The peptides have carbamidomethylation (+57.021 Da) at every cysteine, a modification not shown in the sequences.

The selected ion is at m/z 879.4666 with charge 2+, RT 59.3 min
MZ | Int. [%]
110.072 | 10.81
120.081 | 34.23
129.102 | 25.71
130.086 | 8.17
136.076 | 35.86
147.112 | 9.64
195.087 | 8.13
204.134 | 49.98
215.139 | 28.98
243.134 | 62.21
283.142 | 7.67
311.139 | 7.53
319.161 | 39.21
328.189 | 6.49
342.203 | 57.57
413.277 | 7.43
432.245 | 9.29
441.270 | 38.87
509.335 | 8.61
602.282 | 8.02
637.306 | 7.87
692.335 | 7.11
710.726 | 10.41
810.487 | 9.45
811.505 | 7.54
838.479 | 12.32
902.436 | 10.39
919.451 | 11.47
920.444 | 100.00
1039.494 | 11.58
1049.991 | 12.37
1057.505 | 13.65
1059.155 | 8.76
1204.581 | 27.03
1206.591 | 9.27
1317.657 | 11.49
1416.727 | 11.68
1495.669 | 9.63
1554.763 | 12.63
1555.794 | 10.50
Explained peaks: 147.11 -> y1 +K, 204.13 -> y2 +G, 319.16 -> y3 +N[+0.9840], 432.25 -> y4 +I, 920.44 -> y8, 1057.51 -> y9 +H, 1204.58 -> y10 +F, 1317.66 -> y11 +L, 1416.73 -> y12 +V, 243.13 -> b2 +IE, 342.20 -> b3 +V, 441.27 -> b4 +V, 838.48 -> b7 +LFH, 129.10 -> y1-H2O, 130.09 -> y1-NH3, 215.14 -> a2, 413.28 -> a4, 810.49 -> a7, 328.19 -> int. EVV, 110.07 -> immonium H, 120.08 -> immonium F, 136.08 -> immonium Y
ID: IEVVLFHPNYNIN[+0.9840]GK
Reliability: confident
Formula: C82H124N20O23 | Calculated monoisotopic mass: 1756.9148 Da | Precursor mass error: +2.2 ppm | Bonds covered: 10 of 14 | Protein: Complement factor B (CFB, P00751) | Taxon: Homo sapiens | Precursor neutral mass: 1756.919 Da

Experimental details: Sample origin: Homo sapiens. Acquired with HCD fragmentation.